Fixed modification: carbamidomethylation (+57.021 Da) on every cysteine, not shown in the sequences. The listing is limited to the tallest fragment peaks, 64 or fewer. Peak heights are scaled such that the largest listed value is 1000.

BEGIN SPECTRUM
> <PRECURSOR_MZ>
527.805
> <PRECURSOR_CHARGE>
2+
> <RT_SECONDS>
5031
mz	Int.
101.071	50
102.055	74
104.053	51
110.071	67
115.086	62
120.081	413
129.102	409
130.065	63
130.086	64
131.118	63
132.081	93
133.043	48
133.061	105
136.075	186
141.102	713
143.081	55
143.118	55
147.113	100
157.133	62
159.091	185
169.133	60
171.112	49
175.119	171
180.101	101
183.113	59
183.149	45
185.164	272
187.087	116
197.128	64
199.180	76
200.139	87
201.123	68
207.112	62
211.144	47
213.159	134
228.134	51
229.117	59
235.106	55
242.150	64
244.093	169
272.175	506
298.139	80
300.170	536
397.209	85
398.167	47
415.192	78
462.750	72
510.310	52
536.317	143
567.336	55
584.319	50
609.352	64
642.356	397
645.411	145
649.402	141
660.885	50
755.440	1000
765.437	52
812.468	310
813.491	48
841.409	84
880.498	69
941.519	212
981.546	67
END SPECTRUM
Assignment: IWLDPAALR
Estimated confidence: firm, 99%
Modified residues: none
Molecular formula: C50H79N13O12
Monoisotopic mass: 1053.5971 Da
Intensity explained: 36%
Cleavages seen: 4 of 8
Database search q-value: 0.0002
Residues whose order the peaks leave open: D4-L8
Fragment annotation:
159.09  immonium W
175.12  y1
272.18  a2
300.17  b2
397.21  int. LDPA
462.75  y8-NH3++
642.36  y6
755.44  y7
880.50  b8
941.52  y8

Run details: Protein cleavage by trypsin. MS2 spectra: HCD, acquired on Orbitrap Exploris 480.